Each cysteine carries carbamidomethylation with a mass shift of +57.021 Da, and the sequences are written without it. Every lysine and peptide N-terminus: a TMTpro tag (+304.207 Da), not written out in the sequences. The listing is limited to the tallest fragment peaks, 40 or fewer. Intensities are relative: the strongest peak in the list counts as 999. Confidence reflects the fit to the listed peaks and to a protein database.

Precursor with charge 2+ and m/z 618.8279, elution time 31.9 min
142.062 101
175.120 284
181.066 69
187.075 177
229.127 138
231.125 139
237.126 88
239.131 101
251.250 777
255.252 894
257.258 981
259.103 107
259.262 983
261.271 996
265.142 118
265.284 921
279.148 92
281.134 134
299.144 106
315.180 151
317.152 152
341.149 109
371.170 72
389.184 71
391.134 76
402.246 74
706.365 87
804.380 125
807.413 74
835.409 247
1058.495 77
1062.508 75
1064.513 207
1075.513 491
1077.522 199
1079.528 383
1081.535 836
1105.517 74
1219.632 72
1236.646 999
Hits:
1. QGESEINR 0.90
Mods: only the fixed ones; Monoisotopic mass: 1235.6431 Da; Mass error: -1.5 ppm; Explained intensity: 16%; Cleavages seen: 4 of 7; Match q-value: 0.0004; Stretches of unproven order: G2-S4, I6-N7
Matched peaks: {"175.120": "y1", "402.246": "y3", "706.365": "b4", "804.380": "y7", "807.413": "a5", "835.409": "b5", "1236.646": "parent"}

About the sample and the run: The sample comes from Cricetulus griseus. Recorded for this sample: run type: fraction series; strain: CHO-K1 GS; material: cells; extract: tryptic peptides, high pH reversed-phase fraction; fraction: fraction 1. The enzyme used for digestion was trypsin. Tandem mass spectra were obtained on timsTOF Pro.